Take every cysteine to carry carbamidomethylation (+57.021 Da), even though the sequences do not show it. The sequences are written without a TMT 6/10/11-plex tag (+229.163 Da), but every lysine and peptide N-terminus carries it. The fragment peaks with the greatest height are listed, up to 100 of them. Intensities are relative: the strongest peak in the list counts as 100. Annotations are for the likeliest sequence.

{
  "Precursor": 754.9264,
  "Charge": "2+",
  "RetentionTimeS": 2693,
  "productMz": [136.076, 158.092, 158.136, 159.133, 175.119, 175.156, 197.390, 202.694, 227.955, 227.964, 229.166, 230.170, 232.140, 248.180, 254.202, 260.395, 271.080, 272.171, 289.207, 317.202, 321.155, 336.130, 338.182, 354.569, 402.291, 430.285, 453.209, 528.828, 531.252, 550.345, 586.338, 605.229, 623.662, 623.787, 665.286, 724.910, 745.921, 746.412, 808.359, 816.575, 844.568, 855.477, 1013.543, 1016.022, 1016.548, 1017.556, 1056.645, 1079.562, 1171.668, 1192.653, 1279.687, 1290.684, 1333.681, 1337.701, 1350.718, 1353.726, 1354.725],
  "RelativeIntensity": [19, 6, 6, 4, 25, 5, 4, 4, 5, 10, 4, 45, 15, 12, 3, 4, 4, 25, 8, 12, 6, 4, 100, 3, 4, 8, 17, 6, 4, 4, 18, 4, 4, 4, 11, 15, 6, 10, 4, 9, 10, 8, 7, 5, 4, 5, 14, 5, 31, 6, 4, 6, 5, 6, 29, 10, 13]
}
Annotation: y1 +R (175.119); y2 +Y (338.182); y3 +D (453.209); y5 +PD (665.286); y7 +GK (1079.562); y8 +L (1192.653); b1 +S (317.202); b2 +L (430.285); b4 +GK (844.568); b6 +PD (1056.645); b6 2+ (528.828); b7 +D (1171.668); b7 2+ (586.338); y1-NH3 (158.092); y2-NH3 (321.155); a1 (289.207); a2 (402.291); a4 (816.575); p-H2O 2+ (745.921); p-NH3 2+ (746.412); immonium Y (136.076); whole tag (230.170)
First choice: SLGKPDDYR
Posterior probability: 0.99
Runners-up: none found
PTMs: only the fixed ones
Calculated mass: 1507.8400 Da
Precursor mass error: -1.2 ppm
Bond coverage: 6 of 8
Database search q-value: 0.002
Protein: Myosin heavy chain 95F (jar, Q01989)
Species: Drosophila melanogaster
Precursor neutral mass: 1507.838 Da
Order not fixed by the main ion series: G3-K4, P5-D6

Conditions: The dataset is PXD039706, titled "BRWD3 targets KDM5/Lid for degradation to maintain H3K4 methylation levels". The sample comes from Drosophila melanogaster. Sample conditions: material: embryos; time: 18-24 h after egg laying; extract: anti-HA immunoprecipitation; mixed conditions: BRWD3-HA IP and Oregon-R control IP, 3 replicates each. Proteolytic enzyme: trypsin. MS/MS on Orbitrap Fusion, fragmentation by HCD.